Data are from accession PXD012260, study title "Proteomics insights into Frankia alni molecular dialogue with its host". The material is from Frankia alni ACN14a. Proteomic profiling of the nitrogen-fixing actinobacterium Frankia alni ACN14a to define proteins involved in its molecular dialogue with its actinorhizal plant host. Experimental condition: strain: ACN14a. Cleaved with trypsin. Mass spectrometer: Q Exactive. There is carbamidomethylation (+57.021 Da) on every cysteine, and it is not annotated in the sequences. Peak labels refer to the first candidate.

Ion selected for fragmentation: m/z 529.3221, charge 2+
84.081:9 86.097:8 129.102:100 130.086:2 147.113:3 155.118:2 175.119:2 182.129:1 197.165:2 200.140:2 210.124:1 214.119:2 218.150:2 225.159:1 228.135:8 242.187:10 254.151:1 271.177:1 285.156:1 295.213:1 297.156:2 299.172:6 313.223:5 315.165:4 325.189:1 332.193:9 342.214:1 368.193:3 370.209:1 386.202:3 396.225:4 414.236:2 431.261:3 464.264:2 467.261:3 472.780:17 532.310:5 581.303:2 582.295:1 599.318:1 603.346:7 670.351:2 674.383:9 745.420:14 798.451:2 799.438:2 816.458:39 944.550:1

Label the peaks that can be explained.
{"129.102": "y1-18", "816.458": "y9", "472.780": "y10^2+", "745.420": "y8", "242.187": "b2", "84.081": "imm K-17", "332.193": "y3", "674.383": "y7", "86.097": "imm L/I", "603.346": "y6", "313.223": "b3", "532.310": "y5", "315.165": "y3-17", "431.261": "y4", "147.113": "y1", "386.202": "ATVN internal", "464.264": "y10-17^2+", "799.438": "y9-17", "214.119": "VN internal", "414.236": "y4-17", "218.150": "y2", "798.451": "y9-18", "130.086": "y1-17", "200.140": "y2-18", "342.214": "KAAA internal", "285.156": "VNA internal", "295.213": "b3-18", "944.550": "y10", "225.159": "b2-17", "271.177": "KAA internal"}

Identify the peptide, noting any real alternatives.
IKAAAATVNAK (prob. 99%)

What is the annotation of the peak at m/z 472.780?
The ion y10^2+ gives the peak at m/z 472.780; it corresponds to the last 10 residues (KAAAATVNAK), charge 2+.

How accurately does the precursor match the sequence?
The calculated m/z equals 529.3218; accordingly, the error equals +0.5 ppm.